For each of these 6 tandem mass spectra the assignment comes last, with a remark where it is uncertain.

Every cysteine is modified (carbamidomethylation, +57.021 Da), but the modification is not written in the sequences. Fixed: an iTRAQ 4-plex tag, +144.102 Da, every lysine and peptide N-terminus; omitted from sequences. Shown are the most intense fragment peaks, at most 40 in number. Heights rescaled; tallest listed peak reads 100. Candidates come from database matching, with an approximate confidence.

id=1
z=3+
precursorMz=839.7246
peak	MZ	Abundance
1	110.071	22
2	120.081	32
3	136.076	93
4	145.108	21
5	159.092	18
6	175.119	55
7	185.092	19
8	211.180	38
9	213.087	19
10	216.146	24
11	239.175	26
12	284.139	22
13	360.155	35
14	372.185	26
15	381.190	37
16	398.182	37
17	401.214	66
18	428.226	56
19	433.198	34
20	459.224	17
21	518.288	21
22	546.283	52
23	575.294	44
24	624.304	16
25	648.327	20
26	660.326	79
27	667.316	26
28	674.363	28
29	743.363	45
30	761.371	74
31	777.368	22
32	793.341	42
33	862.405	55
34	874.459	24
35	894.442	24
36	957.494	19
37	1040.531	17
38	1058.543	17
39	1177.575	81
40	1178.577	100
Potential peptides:
1. LWSSEDFSTINSNVGAGCWSR (0.60)
Peak annotations: y1 = 175.119; y7 = 793.341; b6 = 862.405; y6-NH3++ = 360.155; imm(F) = 120.081; imm(W) = 159.092; cleaved tag = 145.108

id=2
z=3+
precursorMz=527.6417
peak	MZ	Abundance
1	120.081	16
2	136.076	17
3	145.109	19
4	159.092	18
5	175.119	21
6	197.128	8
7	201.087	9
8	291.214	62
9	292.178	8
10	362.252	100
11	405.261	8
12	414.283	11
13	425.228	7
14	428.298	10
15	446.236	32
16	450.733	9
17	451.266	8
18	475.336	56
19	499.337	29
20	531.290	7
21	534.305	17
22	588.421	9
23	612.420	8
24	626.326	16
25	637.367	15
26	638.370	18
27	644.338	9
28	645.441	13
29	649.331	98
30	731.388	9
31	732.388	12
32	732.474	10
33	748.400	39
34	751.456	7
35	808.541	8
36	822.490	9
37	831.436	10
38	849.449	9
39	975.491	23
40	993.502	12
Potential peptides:
1. FLEDVTSGLLAK (0.99)
Peak annotations: y1 = 291.214; y2 = 362.252; y3 = 475.336; y4 = 588.421; y5 = 645.441; y6 = 732.474; b1 = 292.178; b2 = 405.261; b3 = 534.305; b4 = 649.331; b5 = 748.400; b6 = 849.449; b8 = 993.502; b6-H2O = 831.436; b8-H2O = 975.491; imm(F) = 120.081; cleaved tag = 145.109

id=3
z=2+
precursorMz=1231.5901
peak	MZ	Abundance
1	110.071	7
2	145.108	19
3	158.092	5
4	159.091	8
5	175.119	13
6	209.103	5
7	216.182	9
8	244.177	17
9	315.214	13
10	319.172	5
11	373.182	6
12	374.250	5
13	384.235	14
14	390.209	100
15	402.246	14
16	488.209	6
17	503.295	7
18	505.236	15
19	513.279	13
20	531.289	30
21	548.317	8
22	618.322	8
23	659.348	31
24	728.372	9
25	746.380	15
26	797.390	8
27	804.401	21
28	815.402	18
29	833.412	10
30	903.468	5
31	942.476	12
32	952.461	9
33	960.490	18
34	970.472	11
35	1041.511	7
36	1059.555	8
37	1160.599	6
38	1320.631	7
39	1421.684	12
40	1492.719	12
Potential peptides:
1. VASEQSSHATCTVGVWIDAGSR (0.99)
Peak annotations: y1 = 175.119; y3 = 319.172; y4 = 390.209; y5 = 505.236; y6 = 618.322; y7 = 804.401; y8 = 903.468; y9 = 960.490; y10 = 1059.555; y11 = 1160.599; y12 = 1320.631; y13 = 1421.684; y14 = 1492.719; b1 = 244.177; b2 = 315.214; b3 = 402.246; b4 = 531.289; b5 = 659.348; b6 = 746.380; b7 = 833.412; b8 = 970.472; b9 = 1041.511; y1-NH3 = 158.092; y4-NH3 = 373.182; y5-NH3 = 488.209; y9-H2O = 942.476; b3-H2O = 384.235; b4-H2O = 513.279; b6-H2O = 728.372; b8-H2O = 952.461; a1 = 216.182; a3 = 374.250; a4 = 503.295; int. HA = 209.103; imm(H) = 110.071; imm(W) = 159.091; cleaved tag = 145.108

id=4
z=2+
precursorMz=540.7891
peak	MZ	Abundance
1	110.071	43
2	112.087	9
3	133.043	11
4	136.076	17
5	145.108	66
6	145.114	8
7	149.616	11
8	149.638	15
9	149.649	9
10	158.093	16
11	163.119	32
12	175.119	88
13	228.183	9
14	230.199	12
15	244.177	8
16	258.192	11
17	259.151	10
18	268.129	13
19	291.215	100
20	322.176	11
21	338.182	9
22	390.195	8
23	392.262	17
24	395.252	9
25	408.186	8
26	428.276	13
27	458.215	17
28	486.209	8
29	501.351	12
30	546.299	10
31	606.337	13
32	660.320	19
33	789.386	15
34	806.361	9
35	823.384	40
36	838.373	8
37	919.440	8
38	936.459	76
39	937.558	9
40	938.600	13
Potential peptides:
1. LYGQHYR (0.98)
Peak annotations: y1 = 175.119; y2 = 338.182; y5 = 660.320; y6 = 823.384; b1 = 258.192; b4 = 606.337; y1-NH3 = 158.093; y3-NH3 = 458.215; y6-NH3 = 806.361; a1 = 230.199; int. YGQH = 486.209; imm(H) = 110.071; imm(R-NH3) = 112.087; imm(Y) = 136.076; cleaved tag = 145.108

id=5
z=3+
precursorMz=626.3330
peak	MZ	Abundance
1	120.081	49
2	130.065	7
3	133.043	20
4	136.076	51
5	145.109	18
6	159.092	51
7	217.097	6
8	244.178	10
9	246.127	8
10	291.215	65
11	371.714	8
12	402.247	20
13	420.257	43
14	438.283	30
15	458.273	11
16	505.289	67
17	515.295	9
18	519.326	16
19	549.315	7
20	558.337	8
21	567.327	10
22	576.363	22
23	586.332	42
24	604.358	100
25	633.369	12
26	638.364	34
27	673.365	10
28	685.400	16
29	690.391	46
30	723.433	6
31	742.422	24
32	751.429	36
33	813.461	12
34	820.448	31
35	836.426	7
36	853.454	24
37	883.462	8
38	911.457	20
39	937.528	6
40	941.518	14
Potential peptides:
1. VFNVFCLYGNVEK (0.99)
Peak annotations: y1 = 291.215; y2 = 420.257; y3 = 519.326; y4 = 633.369; y5 = 690.391; y6 = 853.454; b1 = 244.178; b3 = 505.289; b4 = 604.358; b5 = 751.429; b6 = 911.457; y2-H2O = 402.247; y5-NH3 = 673.365; y6-NH3 = 836.426; a4 = 576.363; a5 = 723.433; a6 = 883.462; imm(F) = 120.081; imm(C(cam)) = 133.043; imm(Y) = 136.076; cleaved tag = 145.109

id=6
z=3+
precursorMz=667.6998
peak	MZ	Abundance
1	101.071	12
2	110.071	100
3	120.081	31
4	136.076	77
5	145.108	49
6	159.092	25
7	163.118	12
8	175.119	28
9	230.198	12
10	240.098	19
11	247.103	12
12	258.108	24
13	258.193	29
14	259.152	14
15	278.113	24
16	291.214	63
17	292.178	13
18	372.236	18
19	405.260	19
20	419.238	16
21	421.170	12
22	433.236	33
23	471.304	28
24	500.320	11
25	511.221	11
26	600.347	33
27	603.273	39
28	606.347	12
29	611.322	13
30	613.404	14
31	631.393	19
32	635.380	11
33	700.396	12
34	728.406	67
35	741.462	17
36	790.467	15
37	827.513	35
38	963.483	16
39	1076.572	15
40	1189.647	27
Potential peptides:
1. HPNILAYIDGLETEK (0.60)
Peak annotations: y1 = 291.214; b4 = 606.347; b6 = 790.467; b10-NH3++ = 611.322; imm(H) = 110.071; imm(Y) = 136.076; cleaved tag = 145.108

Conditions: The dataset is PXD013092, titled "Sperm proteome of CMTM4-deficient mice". In terms of species, the sample is from Mus musculus. The sample: material: sperm; itraq mix: Cmtm4 knockout and wild type. Digest: trypsin. Spectra from Q Exactive.